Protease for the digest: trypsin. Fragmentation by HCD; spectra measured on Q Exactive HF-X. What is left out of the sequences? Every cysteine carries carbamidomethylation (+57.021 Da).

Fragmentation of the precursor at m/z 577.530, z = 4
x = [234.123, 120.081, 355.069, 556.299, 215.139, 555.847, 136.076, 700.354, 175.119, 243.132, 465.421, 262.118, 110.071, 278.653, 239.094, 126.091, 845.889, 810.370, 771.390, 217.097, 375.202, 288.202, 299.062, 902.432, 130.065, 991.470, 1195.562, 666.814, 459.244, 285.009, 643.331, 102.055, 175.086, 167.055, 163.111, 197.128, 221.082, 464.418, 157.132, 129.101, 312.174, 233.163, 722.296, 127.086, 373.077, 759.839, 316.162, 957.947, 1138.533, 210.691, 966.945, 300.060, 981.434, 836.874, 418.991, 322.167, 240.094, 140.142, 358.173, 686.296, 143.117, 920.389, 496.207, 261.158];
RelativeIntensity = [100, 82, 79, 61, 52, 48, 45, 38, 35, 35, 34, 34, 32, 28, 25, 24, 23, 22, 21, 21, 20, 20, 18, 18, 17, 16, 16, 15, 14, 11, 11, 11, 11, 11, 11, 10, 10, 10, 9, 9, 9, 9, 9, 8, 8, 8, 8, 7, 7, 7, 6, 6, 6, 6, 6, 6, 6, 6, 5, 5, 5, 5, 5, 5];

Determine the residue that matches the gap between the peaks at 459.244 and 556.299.
The two peaks differ by 97.055; this matches proline (P), residue mass 97.053.

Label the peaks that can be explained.
175.119 [y1 +R], 312.174 [y2 +H], 459.244 [y3 +F], 556.299 [y4 +P], 278.653 [y4^2], 643.331 [y5 +S], 322.167 [y5^2], 700.354 [y6 +G], 234.123 [y6^3], 771.390 [y7 +A], 991.470 [y9 +GY], 1138.533 [y10 +F], 1195.562 [y11 +G], 666.814 [y12^2 +H], 759.839 [y14^2 +GE], 810.370 [y15^2 +T], 845.889 [y16^2 +A], 902.432 [y17^2 +L], 966.945 [y18^2 +E], 262.118 [b2 +NF], 375.202 [b3 +L], 836.874 [y16-H2O^2], 957.947 [y18-H2O^2], 358.173 [b3-NH3], 215.139 [int(LE-CO)], 233.163 [int(FL-CO)], 243.132 [int(LE)], 261.158 [int(FL)], 102.055 [imm E], 110.071 [imm H], 120.081 [imm F], 136.076 [imm Y]

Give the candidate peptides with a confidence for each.
  NFLELATGEHGFGYAGSPFHR 0.99

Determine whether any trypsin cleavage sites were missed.
Missed cleavages: none.

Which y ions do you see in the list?
y1, y2, y3, y4, y5, y6, y7, y9, y10, y11, y12, y14, y15, y16, y17 and y18.